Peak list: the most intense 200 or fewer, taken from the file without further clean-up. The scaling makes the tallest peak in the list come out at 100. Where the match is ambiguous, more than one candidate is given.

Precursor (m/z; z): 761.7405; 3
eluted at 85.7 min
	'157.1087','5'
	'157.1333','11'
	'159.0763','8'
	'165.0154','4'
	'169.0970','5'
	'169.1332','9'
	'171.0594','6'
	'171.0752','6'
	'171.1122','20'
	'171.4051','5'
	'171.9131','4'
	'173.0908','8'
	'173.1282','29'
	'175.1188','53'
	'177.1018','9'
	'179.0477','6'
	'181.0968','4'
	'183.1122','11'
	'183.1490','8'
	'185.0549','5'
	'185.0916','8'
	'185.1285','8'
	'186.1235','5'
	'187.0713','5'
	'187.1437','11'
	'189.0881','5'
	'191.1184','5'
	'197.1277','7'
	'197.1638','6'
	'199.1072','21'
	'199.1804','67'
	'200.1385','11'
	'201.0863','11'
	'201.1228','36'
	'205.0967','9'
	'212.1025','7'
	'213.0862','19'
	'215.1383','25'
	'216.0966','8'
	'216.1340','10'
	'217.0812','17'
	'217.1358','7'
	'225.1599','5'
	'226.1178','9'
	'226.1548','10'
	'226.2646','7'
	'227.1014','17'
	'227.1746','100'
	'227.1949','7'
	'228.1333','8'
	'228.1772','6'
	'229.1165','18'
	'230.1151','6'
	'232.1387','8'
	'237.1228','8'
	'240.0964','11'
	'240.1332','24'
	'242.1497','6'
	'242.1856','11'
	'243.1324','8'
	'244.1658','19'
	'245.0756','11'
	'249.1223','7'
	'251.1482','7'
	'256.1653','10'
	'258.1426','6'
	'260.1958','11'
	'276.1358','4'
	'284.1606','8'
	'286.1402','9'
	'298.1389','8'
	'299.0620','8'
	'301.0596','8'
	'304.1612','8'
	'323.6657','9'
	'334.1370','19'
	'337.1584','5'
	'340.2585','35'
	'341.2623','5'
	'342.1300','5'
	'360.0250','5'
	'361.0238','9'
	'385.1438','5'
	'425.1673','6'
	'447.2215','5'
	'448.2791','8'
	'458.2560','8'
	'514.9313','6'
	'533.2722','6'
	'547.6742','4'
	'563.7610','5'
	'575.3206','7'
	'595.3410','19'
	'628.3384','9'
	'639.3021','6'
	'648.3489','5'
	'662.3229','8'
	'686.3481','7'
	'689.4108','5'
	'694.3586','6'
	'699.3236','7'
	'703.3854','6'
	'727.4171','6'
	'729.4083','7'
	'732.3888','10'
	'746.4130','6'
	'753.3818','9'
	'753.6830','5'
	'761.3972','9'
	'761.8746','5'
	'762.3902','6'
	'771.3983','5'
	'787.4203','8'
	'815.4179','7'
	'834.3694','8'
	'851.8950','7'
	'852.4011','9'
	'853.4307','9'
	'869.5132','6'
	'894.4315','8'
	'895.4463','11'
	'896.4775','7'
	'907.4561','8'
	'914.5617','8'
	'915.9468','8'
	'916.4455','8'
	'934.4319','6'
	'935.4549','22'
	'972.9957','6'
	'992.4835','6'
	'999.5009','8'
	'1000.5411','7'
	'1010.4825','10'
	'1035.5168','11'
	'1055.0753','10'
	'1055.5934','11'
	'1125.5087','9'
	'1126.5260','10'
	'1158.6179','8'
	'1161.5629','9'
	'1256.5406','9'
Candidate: ILLLKGFELMDDYHFTSIK
Posterior probability: 0.99
PTMs: none
Calculated monoisotopic mass: 2282.2021 Da
Precursor mass error: -1.1 ppm
Backbone bonds with an ion: 13 of 18
Protein's organism: Homo sapiens
Precursor neutral mass: 2282.200 Da
Ion assignments: 199.1804 -> a2, 227.1746 -> b2, 228.1772 -> b2 isotope, 242.1856 -> y2-H2O, 260.1958 -> y2, 334.1370 -> internal GFE, 340.2585 -> b3, 341.2623 -> b3 isotope, 447.2215 -> internal GFEL, 448.2791 -> y4, 595.3410 -> y5, 686.3481 -> y17+++, 732.3888 -> y6, 851.8950 -> y14++, 852.4011 -> y14++ isotope, 895.4463 -> y7, 914.5617 -> b8, 915.9468 -> y15++, 916.4455 -> y15++ isotope, 992.4835 -> y8-H2O, 1010.4825 -> y8, 1125.5087 -> y9, 1256.5406 -> y10

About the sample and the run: The sample material stems from Homo sapiens. Experimental condition: clinical group: rheumatoid arthritis; material: CD14+ monocytes; method: LC-MS/MS Q Exactive. Digestion enzyme: trypsin. The method of fragmentation was HCD.